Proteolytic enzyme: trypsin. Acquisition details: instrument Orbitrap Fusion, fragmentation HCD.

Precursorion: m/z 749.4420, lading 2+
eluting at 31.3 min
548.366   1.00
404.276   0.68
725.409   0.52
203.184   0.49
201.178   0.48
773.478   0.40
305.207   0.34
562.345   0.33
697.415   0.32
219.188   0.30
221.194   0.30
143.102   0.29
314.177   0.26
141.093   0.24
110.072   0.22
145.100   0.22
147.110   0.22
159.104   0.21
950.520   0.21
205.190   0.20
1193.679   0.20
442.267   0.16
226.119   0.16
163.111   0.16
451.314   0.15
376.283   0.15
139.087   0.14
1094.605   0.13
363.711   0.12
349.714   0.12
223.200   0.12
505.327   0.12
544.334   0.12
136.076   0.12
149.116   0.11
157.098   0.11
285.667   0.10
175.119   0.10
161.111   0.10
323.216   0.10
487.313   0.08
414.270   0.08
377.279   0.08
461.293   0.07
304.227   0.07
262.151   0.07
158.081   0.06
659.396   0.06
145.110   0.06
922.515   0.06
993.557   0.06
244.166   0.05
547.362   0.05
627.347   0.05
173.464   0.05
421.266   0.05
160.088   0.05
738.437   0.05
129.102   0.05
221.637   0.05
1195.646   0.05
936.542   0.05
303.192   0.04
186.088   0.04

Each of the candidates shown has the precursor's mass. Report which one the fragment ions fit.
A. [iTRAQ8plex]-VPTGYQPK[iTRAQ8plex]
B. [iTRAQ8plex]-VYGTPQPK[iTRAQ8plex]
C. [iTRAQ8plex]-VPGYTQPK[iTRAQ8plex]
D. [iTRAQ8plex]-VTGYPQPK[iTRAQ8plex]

[iTRAQ8plex]-VTGYPQPK[iTRAQ8plex], option D.

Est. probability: 99%
Interpreted peaks:
451.314,y1
548.366,y2
773.478,y4
936.542,y5
993.557,y6
1094.605,y7
404.276,b1
505.327,b2
562.345,b3
725.409,b4
950.520,b6
659.396,y3-NH3
487.313,b2-H2O
544.334,b3-H2O
376.283,a1
697.415,a4
136.076,immonium Y